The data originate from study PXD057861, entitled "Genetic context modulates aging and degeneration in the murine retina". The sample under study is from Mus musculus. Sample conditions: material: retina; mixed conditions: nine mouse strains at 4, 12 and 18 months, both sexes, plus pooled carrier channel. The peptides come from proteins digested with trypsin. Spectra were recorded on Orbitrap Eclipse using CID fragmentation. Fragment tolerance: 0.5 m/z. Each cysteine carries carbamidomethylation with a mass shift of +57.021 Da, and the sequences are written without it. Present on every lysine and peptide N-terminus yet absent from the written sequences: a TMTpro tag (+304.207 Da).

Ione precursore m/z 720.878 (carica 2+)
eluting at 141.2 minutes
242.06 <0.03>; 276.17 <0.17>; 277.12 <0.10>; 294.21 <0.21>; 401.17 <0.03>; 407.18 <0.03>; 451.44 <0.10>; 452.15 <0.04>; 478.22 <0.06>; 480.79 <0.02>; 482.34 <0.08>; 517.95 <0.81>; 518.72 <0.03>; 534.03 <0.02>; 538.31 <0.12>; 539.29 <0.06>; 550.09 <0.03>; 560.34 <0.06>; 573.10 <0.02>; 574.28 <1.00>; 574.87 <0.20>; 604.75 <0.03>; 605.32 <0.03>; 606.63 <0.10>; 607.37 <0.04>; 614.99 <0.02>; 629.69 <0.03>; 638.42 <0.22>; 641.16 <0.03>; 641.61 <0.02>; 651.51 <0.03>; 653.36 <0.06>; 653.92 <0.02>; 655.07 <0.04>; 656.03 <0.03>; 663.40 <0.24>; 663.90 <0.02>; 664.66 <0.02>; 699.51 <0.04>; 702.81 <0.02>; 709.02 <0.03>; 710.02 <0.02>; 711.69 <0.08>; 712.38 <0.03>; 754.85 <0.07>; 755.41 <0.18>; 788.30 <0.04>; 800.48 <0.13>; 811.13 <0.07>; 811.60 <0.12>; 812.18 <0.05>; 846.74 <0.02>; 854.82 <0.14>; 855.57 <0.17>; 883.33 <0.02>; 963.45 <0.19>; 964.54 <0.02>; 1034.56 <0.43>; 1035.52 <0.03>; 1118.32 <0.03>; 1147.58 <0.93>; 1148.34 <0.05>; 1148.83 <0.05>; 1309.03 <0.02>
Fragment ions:
| m/z | ion |
|---|---|
| 294.21 | y2 +QF |
| 407.18 | y3 +I |
| 788.30 | y6 +FYA |
| 653.36 | b3 +SNF |
| 800.48 | b4 +F |
| 963.45 | b5 +Y |
| 1034.56 | b6 +A |
| 1147.58 | b7 +I |
| 276.17 | y2-H2O |
| 711.69 | precursor-H2O++ |
| 964.54 | b5 isotope |
| 1035.52 | b6 isotope |
Potential peptides:
#1 SNFFYAIQF (0.99)
Mods: only the fixed ones; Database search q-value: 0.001; Source protein: Structural maintenance of chromosomes protein 3 (Smc3, Q9CW03); Location: 39-47; Cleavage: one end was not made by the enzyme; Order not fixed by the main ion series: S1-F3, Q8-F9